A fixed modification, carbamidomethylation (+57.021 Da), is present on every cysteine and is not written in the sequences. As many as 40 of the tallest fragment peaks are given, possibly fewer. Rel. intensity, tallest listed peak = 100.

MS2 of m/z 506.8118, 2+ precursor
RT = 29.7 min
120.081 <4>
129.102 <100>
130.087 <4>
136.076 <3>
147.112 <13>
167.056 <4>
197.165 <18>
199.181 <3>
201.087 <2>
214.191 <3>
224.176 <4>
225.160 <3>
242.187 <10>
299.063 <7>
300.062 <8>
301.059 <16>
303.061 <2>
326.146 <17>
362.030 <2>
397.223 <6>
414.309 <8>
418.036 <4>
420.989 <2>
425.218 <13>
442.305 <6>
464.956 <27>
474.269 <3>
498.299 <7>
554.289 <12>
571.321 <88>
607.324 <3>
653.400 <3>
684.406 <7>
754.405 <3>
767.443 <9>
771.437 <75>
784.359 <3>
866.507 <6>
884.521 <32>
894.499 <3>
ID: KISIPNNVK (0.99)
Modifications: none
Formula: C45H81N13O13
Explained intensity: 76%
Cleavages seen: 8 of 8
Taxon: Homo sapiens
Precursor neutral mass: 1011.609 Da
Order not shown by the fragments: none
Assigned peaks:
y1-H2O: 129.10
y5: 571.32
y7: 771.44
y8: 884.52
PNN internal: 326.15
y1: 147.11
PNNV internal: 425.22
b2: 242.19
b7: 767.44
a4: 414.31
y6: 684.41
prec-NH3²⁺: 498.30
b4: 442.31
b8: 866.51
y1-NH3: 130.09
b2-H2O: 224.18
y7-NH3: 754.41
y4: 474.27
b2-NH3: 225.16
a2: 214.19
b6: 653.40

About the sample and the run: Sample from Homo sapiens. For digestion, trypsin was used. Fragmentation was carried out by HCD.